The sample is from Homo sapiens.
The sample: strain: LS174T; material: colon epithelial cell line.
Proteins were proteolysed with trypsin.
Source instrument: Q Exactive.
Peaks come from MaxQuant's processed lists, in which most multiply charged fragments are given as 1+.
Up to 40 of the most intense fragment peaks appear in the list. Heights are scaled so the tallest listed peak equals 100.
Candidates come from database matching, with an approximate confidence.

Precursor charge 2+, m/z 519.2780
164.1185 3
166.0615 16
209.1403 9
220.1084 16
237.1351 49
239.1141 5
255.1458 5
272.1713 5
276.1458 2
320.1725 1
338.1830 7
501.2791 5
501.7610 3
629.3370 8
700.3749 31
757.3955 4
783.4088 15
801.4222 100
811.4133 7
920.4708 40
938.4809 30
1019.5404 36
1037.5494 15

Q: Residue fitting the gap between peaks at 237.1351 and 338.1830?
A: The difference is 101.0479, which corresponds to threonine (T), residue mass 101.0477.

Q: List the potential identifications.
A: VHTAQTQPR
How sure: confident
Lower-ranked matches: none

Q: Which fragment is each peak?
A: y7 (801.4222) | b2 (237.1351) | y8-H2O (920.4708) | y6 (700.3749) | y8 (938.4809) | y7-H2O (783.4088) | p (1037.5494) | a2 (209.1403) | y5 (629.3370) | b3 (338.1830) | HT internal (239.1141) | y4 (501.2791) | y2-NH3 (255.1458) | y2 (272.1713) | b3-H2O (320.1725)

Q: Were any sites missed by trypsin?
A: Count: 0.